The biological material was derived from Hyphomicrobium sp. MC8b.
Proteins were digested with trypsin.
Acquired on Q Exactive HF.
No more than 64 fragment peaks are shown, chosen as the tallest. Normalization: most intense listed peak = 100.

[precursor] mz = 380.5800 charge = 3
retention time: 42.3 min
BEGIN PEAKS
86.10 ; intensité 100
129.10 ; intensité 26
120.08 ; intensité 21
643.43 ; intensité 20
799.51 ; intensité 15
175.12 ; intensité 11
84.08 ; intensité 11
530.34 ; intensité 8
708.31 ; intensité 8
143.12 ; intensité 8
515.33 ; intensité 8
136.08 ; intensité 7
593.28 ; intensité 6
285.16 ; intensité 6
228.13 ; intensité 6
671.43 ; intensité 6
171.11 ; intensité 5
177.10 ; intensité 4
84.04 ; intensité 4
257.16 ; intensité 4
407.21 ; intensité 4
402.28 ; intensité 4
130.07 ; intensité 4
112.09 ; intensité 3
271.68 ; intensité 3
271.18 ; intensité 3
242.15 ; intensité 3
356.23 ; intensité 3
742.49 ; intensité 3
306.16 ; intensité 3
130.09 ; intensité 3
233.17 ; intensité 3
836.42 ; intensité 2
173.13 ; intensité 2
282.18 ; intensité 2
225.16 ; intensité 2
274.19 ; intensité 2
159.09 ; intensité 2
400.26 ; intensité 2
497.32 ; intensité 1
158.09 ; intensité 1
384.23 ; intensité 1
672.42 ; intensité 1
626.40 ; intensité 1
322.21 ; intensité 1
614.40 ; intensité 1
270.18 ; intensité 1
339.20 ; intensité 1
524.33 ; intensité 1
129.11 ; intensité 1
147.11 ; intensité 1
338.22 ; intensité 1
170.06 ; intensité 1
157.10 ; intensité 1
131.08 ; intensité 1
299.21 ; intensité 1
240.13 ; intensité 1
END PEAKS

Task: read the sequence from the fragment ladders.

For precursor m/z 380.5800 and charge 3+: neutral mass 1138.718 Da.

y fragments, read from the C-terminus, starting with one water and one proton (19.018):
y1 147.11: +128.09 = K
y3 402.28: +255.17 = possibly R + V
y4 530.34: +128.06 = Q
y5 643.43: +113.09 = L/I
y6 742.49: +99.06 = V
y7 799.51: +57.02 = G
Gap between the last y ion and the whole peptide (MH+): 340.22 = a gap that this step does not resolve

b ladder as read from the N-terminus, with a proton (1.007) as the base:
b2 171.11: +170.10 = possibly A + V, or G + L/I
b3 228.13: +57.02 = G
b 497.32: +269.19 = possibly L/I + R

From b 228.13, y 799.51 and the neutral mass: 113.09 = L/I

Sequence with mass gaps: (170.10 Da)GLGVLQ(255.17 Da)K. L = Leu or Ile.

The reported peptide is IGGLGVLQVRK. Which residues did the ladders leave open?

IG accounts for the 170.10 gap (calc. 170.106).
VR accounts for the 255.17 gap (calc. 255.170).
Calculated mass 1138.719 Da; observed 1138.718 Da.

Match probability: 99%
Peak identities: 84.04: imm. Q-NH3, 84.08: imm. K-NH3, 86.10: imm. L/I, 112.09: imm. R-NH3, 129.10: y1-H2O, 129.11: imm. R, 130.09: y1-NH3, 143.12: a2, 147.11: y1, 157.10: int(GV), 171.11: b2, 228.13: b3, 242.15: int(LQ), 257.16: y4-NH3++, 270.18: int(LGV), 285.16: int(GGLG), 322.21: y5++, 400.26: y7++, 402.28: y3, 497.32: b6, 530.34: y4, 626.40: y5-NH3, 643.43: y5, 742.49: y6, 799.51: y7